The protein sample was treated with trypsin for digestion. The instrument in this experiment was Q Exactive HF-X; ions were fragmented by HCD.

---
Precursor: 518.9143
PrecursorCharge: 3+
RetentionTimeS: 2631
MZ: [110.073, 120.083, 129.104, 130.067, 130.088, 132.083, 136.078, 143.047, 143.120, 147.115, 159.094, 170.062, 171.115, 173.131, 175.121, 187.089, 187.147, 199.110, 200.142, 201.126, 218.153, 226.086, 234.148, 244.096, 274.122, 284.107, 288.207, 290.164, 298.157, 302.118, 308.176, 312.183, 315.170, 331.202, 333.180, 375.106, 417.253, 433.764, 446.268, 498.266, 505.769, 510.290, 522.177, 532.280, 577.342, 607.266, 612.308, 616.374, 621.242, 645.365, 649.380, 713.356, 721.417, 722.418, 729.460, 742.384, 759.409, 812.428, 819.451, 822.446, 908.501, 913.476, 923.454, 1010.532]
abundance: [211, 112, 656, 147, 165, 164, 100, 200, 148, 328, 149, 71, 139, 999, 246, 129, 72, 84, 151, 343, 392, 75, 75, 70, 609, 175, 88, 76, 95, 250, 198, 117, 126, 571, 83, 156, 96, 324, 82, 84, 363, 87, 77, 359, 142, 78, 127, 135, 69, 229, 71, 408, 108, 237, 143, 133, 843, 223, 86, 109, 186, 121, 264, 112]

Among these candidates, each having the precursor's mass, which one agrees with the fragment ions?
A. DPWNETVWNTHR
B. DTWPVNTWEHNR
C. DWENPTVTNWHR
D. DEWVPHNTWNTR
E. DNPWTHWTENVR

C, sequence DWENPTVTNWHR. Compare the matched b and y ions: 5 for A, 1 for B, 10 for C, 1 for D and 1 for E.

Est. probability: 99%
Assigned peaks:
ion	m/z
imm. H	110.073
imm. W	159.094
y1	175.121
a2	274.122
b2-H2O	284.107
b2	302.118
y2	312.183
int VTN	315.170
y3	498.266
y8++	505.769
y4	612.308
y5	713.356
y6	812.428
y7	913.476
y8	1010.532
Looks chimeric with: KWYIIDAK, 2+, precursor 518.80. Ions: y1 147.115, y2 218.153, y3 333.180, y4 446.268, y6 722.418, b6 819.451, y7 908.501